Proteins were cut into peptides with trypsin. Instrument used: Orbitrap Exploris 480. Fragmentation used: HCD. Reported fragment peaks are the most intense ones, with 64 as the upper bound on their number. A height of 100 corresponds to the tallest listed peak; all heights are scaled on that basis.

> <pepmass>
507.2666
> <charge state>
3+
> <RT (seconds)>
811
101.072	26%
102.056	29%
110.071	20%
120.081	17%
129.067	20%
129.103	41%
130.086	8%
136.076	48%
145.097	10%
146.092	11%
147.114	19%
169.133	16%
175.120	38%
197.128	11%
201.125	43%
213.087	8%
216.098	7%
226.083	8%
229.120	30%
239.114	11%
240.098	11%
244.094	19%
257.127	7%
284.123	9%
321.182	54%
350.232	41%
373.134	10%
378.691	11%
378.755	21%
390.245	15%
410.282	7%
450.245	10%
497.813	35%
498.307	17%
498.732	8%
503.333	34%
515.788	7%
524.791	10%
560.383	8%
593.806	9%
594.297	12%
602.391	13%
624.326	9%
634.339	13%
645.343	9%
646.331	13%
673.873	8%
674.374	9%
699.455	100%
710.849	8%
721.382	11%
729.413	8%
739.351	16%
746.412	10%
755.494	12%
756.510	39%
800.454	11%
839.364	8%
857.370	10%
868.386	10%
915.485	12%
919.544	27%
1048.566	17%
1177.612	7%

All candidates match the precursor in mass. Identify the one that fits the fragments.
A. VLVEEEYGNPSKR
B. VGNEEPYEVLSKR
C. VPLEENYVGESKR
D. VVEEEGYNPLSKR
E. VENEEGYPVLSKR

Option E.

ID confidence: 99%
Identified fragments: Imm-E (102.056); Imm-Y (136.076); y(1) (175.120); a(2) (201.125); b(2) (229.120); y(6)^2+ (350.232); int ENE (373.134); y(3) (390.245); y(4) (503.333); y(9)-H2O^2+ (515.788); y(9)^2+ (524.791); y(5) (602.391); y(11)^2+ (646.331); y(6) (699.455); y(12)^2+ (710.849); y(8) (919.544); y(9) (1048.566); y(10) (1177.612)